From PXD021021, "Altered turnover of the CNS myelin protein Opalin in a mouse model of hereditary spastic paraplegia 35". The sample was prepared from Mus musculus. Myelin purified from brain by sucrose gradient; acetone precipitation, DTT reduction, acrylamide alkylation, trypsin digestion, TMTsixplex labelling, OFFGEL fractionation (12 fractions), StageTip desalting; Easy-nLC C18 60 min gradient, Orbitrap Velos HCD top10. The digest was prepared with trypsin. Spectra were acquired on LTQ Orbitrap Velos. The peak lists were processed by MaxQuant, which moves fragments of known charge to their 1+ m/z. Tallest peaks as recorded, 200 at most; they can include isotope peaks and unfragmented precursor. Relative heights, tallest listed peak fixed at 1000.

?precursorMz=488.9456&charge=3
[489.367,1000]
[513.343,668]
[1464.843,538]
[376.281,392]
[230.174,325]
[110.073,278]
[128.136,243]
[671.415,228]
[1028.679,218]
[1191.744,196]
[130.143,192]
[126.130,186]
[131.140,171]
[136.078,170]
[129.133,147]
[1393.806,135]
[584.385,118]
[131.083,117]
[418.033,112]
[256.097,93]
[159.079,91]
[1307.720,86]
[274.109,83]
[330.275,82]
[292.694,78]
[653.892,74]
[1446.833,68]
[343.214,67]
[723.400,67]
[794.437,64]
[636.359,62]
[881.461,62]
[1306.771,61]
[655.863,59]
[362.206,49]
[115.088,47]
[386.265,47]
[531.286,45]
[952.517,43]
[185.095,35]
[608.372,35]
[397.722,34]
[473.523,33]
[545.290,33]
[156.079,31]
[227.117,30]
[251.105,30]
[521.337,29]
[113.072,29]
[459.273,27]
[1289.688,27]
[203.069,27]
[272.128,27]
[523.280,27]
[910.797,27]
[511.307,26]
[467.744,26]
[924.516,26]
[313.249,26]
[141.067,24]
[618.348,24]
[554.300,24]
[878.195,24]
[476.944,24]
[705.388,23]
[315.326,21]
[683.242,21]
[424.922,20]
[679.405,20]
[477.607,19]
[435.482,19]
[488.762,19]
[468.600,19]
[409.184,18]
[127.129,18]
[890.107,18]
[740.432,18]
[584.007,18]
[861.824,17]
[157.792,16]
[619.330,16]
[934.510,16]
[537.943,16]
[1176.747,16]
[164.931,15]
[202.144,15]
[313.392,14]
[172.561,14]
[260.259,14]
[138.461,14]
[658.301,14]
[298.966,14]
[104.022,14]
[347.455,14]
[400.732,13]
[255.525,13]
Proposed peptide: ASDYK(tmt)SAHK(tmt)
Certainty: 99%
Formula: C59[13C]8H107N15[15N]2O19 | Calculated monoisotopic mass: 1463.8138 Da | Precursor error: +0.8 ppm | Explained intensity: 64% | Observed mass: 1463.815 Da
Annotation: 513.343 = y2; 1464.843 = precursor; 376.281 = y1; 230.174 = cleaved tag; 110.073 = immonium H; 128.136 = tag reporter; 671.415 = y4; 1028.679 = y5; 1191.744 = y6; 130.143 = tag reporter; 126.130 = tag reporter; 131.140 = tag reporter; 136.078 = immonium Y; 129.133 = tag reporter; 1393.806 = y8; 584.385 = y3; 256.097 = b3-H2O; 159.079 = b2; 274.109 = b3; 292.694 = y3^2; 653.892 = y7^2; 723.400 = internal-SDYK(tmt); 794.437 = b5; 1306.771 = y7; 952.517 = b7; 608.372 = internal-YK(tmt)S; 397.722 = b5^2; 545.290 = b8^2; 521.337 = internal-YK(tmt); 203.069 = internal-SD; 924.516 = a7; 141.067 = b2-H2O; 679.405 = internal-YK(tmt)SA; 127.129 = tag reporter